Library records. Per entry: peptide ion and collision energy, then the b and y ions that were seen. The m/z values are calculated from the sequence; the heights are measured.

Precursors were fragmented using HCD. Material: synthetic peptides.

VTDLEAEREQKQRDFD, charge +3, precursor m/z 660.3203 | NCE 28
134.0448 / 76 (y1)
201.1234 / 2428 (b2)
281.1132 / 100 (y2)
316.1503 / 1390 (b3)
340.6536 / 32 (y5++)
404.7010 / 71 (y6++)
429.2344 / 303 (b4)
468.7303 / 208 (y7++)
522.2538 / 53 (b9++)
552.2413 / 81 (y4)
558.2770 / 159 (b5)
586.2831 / 36 (b10++)
611.3022 / 618 (y9++)
629.3141 / 43 (b6)
650.3306 / 33 (b11++)
675.8235 / 535 (y10++)
680.2998 / 236 (y5)
711.3420 / 2419 (y11++)
714.3599 / 61 (b12++)
758.3567 / 52 (b7)
775.8633 / 3850 (y12++)
792.4105 / 41 (b13++)
808.3948 / 119 (y6)
832.4053 / 3042 (y13++)
849.9239 / 141 (b14++)
889.9188 / 10000 (y14++)
923.4581 / 106 (b15++)
936.4534 / 117 (y7)
940.4427 / 5732 (y15++)
1043.5004 / 91 (b9)
1065.4960 / 31 (y8)
1171.5590 / 44 (b10)

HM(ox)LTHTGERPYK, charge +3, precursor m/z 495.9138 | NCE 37
147.1128 / 1400 (y1)
285.1016 / 2338 (b2)
310.1761 / 642 (y2)
318.6497 / 1392 (b5++)
398.1856 / 949 (b3)
407.2289 / 2299 (y3)
425.7245 / 897 (y7++)
494.2540 / 2222 (y8++)
499.2333 / 2004 (b4)
544.7778 / 1168 (y9++)
563.3300 / 1134 (y4)
601.3198 / 986 (y10++)
636.2922 / 160 (b5)
674.8375 / 210 (y11++)
692.3726 / 1227 (y5)
749.3940 / 8555 (y6)
850.4418 / 10000 (y7)
987.5007 / 1163 (y8)
1088.5483 / 865 (y9)

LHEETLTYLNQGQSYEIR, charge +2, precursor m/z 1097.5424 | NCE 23
175.1190 / 4302 (y1)
251.1503 / 7207 (b2)
288.2030 / 2554 (y2)
380.1928 / 3379 (b3)
417.2456 / 4375 (y3)
509.2354 / 3093 (b4)
610.2831 / 3228 (b5)
723.3672 / 7568 (b6)
824.4149 / 3372 (b7)
852.4210 / 6567 (y7)
980.4796 / 3135 (y8)
987.4782 / 6870 (b8)
1041.0004 / 3215 (y17++)
1094.5225 / 9839 (y9)
1100.5623 / 7007 (b9)
1207.6066 / 10000 (y10)
1342.6637 / 2852 (b11)
1370.6699 / 5566 (y11)
1471.7175 / 6030 (y12)
1527.7438 / 2793 (b13)
1685.8494 / 3210 (y14)
1943.9346 / 2737 (y16)

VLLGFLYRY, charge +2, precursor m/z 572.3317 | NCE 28
182.0812 / 145 (y1)
213.1598 / 5000 (b2)
326.2438 / 505 (b3)
338.1823 / 197 (y2)
381.2027 / 335 (y5++)
383.2653 / 234 (b4)
466.2554 / 712 (y7++)
481.7947 / 51 (b8++)
501.2456 / 1099 (y3)
522.7975 / 124 (y8++)
530.3337 / 199 (b5)
614.3297 / 1479 (y4)
643.4178 / 51 (b6)
761.3981 / 1697 (y5)
818.4196 / 7402 (y6)
931.5036 / 10000 (y7)
962.5822 / 52 (b8)
1044.5876 / 888 (y8)

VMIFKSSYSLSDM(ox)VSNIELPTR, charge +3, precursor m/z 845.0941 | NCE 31
175.1190 / 2168 (y1)
231.1162 / 4844 (b2)
276.1666 / 1969 (y2)
344.2002 / 2003 (b3)
373.2194 / 9004 (y3)
486.3035 / 4465 (y4)
491.2686 / 705 (b4)
615.3461 / 5981 (y5)
679.8367 / 811 (b12++)
706.3956 / 587 (b6)
728.4301 / 2783 (y6)
753.3544 / 1210 (b13++)
842.4730 / 3845 (y7)
846.4046 / 879 (b15++)
929.5051 / 10000 (y8)
956.4910 / 1057 (b8)
959.9681 / 589 (b17++)
1028.5735 / 2595 (y9)
1043.5231 / 1310 (b9)
1129.5577 / 747 (b20++)
1156.6071 / 907 (b10)

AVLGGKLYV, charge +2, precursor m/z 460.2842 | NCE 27
118.0863 / 1070 (y1)
171.1128 / 6909 (b2)
281.1496 / 364 (y2)
284.1969 / 690 (b3)
341.2183 / 166 (b4)
375.2314 / 3267 (y7++)
394.2336 / 102 (y3)
424.7657 / 96 (y8++)
522.3286 / 248 (y4)
526.3348 / 130 (b6)
579.3501 / 1232 (y5)
636.3715 / 7100 (y6)
639.4188 / 648 (b7)
749.4556 / 10000 (y7)
802.4822 / 720 (b8)
848.5240 / 143 (y8)

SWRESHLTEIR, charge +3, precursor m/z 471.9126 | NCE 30
175.1190 / 1561 (y1)
274.1186 / 182 (b2)
288.2030 / 4365 (y2)
316.1923 / 163 (y5++)
384.7218 / 634 (y6++)
392.1803 / 5674 (b6++)
417.2456 / 1414 (y3)
428.2378 / 531 (y7++)
430.2197 / 334 (b3)
448.7223 / 1738 (b7++)
499.2462 / 581 (b8++)
518.2933 / 10000 (y4)
559.2623 / 939 (b4)
563.7675 / 1027 (b9++)
570.8096 / 928 (y9++)
631.3774 / 6304 (y5)
646.2944 / 2300 (b5)
663.8493 / 386 (y10++)
783.3533 / 4377 (b6)
855.4683 / 106 (y7)

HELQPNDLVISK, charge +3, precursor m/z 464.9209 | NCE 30
147.1128 / 3171 (y1)
234.1448 / 6899 (y2)
267.1088 / 6230 (b2)
347.2289 / 5488 (y3)
380.1928 / 4722 (b3)
443.2556 / 3064 (y8++)
446.2973 / 4568 (y4)
508.2514 / 10000 (b4)
559.3813 / 1335 (y5)
674.4083 / 2703 (y6)
788.4512 / 1956 (y7)
834.3741 / 1394 (b7)
885.5040 / 1301 (y8)

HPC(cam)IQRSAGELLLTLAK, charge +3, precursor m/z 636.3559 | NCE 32
147.1128 / 3333 (y1)
218.1499 / 3740 (y2)
235.1190 / 4392 (b2)
331.2340 / 1171 (y3)
396.7003 / 213 (b6++)
432.2816 / 1217 (y4)
440.2163 / 63 (b7++)
545.3657 / 861 (y5)
568.7669 / 804 (b10++)
625.3090 / 2546 (b11++)
658.4498 / 534 (y6)
681.8510 / 3909 (b12++)
700.4170 / 492 (y13++)
738.3930 / 3223 (b13++)
756.9590 / 1558 (y14++)
771.5339 / 352 (y7)
788.9169 / 3269 (b14++)
836.9744 / 5186 (y15++)
845.4589 / 815 (b15++)
880.9774 / 765 (b16++)
885.5007 / 10000 (y16++)
957.5979 / 329 (y9)
1115.6670 / 98 (y11)

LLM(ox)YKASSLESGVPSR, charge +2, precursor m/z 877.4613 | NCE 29
175.1190 / 694 (y1)
227.1754 / 1626 (b2)
359.2037 / 4399 (y3)
374.2108 / 3789 (b3)
458.2722 / 267 (y4)
515.2936 / 682 (y5)
537.2741 / 840 (b4)
602.3256 / 2095 (y6)
609.3279 / 1394 (y12++)
665.3691 / 553 (b5)
690.8595 / 876 (y13++)
731.3682 / 1951 (y7)
736.4062 / 1171 (b6)
764.3772 / 3303 (y14++)
820.9193 / 928 (y15++)
823.4382 / 377 (b7)
844.4523 / 1267 (y8)
931.4843 / 2229 (y9)
1018.5164 / 5747 (y10)
1089.5535 / 10000 (y11)
1152.5969 / 282 (b10)
1217.6484 / 3086 (y12)
1380.7118 / 2830 (y13)
1527.7472 / 345 (y14)

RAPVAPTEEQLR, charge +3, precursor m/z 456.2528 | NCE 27
163.1028 / 361 (b3++)
175.1190 / 376 (y1)
212.6370 / 103 (b4++)
228.1455 / 486 (b2)
248.1555 / 154 (b5++)
288.2030 / 250 (y2)
296.6819 / 133 (b6++)
325.1983 / 207 (b3)
337.6770 / 30 (y5++)
347.2057 / 113 (b7++)
416.2616 / 700 (y3)
424.2667 / 4851 (b4)
436.7273 / 4993 (y7++)
472.2458 / 193 (y8++)
495.3038 / 10000 (b5)
545.3042 / 1598 (y4)
674.3468 / 2214 (y5)
693.4042 / 226 (b7)
775.3945 / 2445 (y6)
822.4468 / 96 (b8)
872.4472 / 1827 (y7)
943.4843 / 72 (y8)
1079.5480 / 28 (b10)

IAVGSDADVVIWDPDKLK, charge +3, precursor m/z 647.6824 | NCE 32
147.1128 / 845 (y1)
185.1284 / 9224 (b2)
260.1969 / 816 (y2)
284.1969 / 590 (b3)
300.6894 / 326 (y5++)
341.2183 / 104 (b4)
388.2918 / 1359 (y3)
451.2425 / 294 (y7++)
503.3188 / 165 (y4)
507.7846 / 404 (y8++)
543.2773 / 189 (b6)
557.3188 / 322 (y9++)
600.3715 / 10000 (y5)
606.8530 / 259 (y10++)
614.3144 / 251 (b7)
664.3665 / 221 (y11++)
699.8850 / 604 (y12++)
715.3985 / 2947 (y6)
729.3414 / 1060 (b8)
800.9145 / 779 (y14++)
828.4098 / 759 (b9)
829.4252 / 4583 (y15++)
878.9594 / 3113 (y16++)
901.4778 / 6470 (y7)
914.4780 / 1801 (y17++)
927.4782 / 442 (b10)
1014.5618 / 6455 (y8)
1113.6302 / 5801 (y9)
1212.6987 / 1377 (y10)
1327.7256 / 1322 (y11)
1398.7627 / 496 (y12)
1513.7897 / 313 (y13)
1600.8217 / 114 (y14)
1657.8431 / 114 (y15)

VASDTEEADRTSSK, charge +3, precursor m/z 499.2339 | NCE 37
147.1128 / 2159 (y1)
171.1128 / 5542 (b2)
234.1448 / 2263 (y2)
321.1768 / 1432 (y3)
422.2245 / 917 (y4)
447.2198 / 960 (y8++)
511.7411 / 1393 (y9++)
562.2650 / 4878 (y10++)
578.3256 / 3284 (y5)
619.7784 / 2051 (y11++)
663.2944 / 4067 (y12++)
693.3526 / 2217 (y6)
698.8130 / 3594 (y13++)
764.3897 / 6445 (y7)
893.4323 / 10000 (y8)
1022.4749 / 4885 (y9)
1123.5226 / 2424 (y10)
1238.5496 / 705 (y11)